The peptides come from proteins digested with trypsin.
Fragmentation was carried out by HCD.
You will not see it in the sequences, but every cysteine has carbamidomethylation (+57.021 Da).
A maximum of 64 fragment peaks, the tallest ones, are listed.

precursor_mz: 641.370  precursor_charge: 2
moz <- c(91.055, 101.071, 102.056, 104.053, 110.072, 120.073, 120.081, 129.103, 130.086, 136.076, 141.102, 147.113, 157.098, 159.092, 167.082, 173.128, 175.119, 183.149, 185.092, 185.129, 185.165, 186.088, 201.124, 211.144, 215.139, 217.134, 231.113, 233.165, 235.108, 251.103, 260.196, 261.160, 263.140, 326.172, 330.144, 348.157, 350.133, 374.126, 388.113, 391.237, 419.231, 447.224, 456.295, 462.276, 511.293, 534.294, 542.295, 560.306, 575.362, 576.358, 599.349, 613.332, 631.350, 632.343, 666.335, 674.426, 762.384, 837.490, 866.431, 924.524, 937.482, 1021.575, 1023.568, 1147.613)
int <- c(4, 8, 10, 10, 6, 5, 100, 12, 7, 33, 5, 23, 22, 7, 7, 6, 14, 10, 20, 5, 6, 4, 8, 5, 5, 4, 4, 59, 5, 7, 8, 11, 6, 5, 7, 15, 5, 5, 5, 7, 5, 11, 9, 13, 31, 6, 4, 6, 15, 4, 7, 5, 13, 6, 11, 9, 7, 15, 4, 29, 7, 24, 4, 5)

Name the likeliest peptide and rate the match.
LFPSYVLAMLK [99%]

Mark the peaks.
120.081 (immonium F), 233.165 (a2), 136.076 (immonium Y), 511.293 (y9 2+), 924.524 (y8), 1021.575 (y9), 147.113 (y1), 157.098 (int PS-CO), 185.092 (int PS), 575.362 (y5), 348.157 (int PSY), 837.490 (y7), 462.276 (y4), 631.350 (int PSYVLA), 129.103 (y1-H2O), 261.160 (b2), 447.224 (int PSYV), 104.053 (immonium M), 674.426 (y6), 260.196 (y2), 130.086 (y1-NH3), 167.082 (int PS-H2O), 251.103 (int SY), 391.237 (y3), 330.144 (int PSY-H2O), 560.306 (int PSYVL), 263.140 (int YV), 185.129 (int LA)

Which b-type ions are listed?
b2.

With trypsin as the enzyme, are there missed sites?
Zero.